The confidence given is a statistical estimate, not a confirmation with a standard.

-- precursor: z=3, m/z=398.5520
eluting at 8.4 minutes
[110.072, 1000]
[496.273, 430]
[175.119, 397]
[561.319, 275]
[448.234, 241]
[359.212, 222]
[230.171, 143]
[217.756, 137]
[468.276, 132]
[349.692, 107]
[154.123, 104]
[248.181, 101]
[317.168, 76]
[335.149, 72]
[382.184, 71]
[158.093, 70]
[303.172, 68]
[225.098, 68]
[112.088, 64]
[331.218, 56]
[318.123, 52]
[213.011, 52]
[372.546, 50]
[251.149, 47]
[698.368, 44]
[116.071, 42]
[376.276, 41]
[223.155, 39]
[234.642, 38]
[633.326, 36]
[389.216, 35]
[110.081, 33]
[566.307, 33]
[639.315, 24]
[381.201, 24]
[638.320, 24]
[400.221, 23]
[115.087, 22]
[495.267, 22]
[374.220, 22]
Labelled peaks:
imm H: 110.072
imm R-NH3: 112.088
y1-NH3: 158.093
y1: 175.119
internal-HL-CO: 223.155
cleaved tag: 230.171
internal-HL: 251.149
b3++: 317.168
y2-NH3: 318.123
a1: 331.218
y2: 335.149
y5++: 349.692
b1: 359.212
y3: 448.234
a2: 468.276
b2: 496.273
y4: 561.319
b3: 633.326
y5: 698.368
Proposed peptide: [+229.1629]-EHHLIC[+57.0215]R
Estimated confidence: near certain
Modified residues: a TMT 6/10/11-plex tag on the N-terminus and carbamidomethylation on C6
Calculated monoisotopic mass: 1192.6338 Da
Error: +0.3 ppm
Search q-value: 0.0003
Protein: Ankyrin repeat and SOCS box-containing 4 (Asb4, A0ABK0LWN7)
Measured neutral mass: 1192.634 Da

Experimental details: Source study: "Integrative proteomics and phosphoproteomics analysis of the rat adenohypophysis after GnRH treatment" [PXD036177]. The sample was taken from Rattus norvegicus. The sample: material: adenohypophysis; multiplexed conditions: negative control and GnRH (gonadorelin) treated. Digestion was done with trypsin. MS2 spectra: HCD, acquired on Q Exactive HF.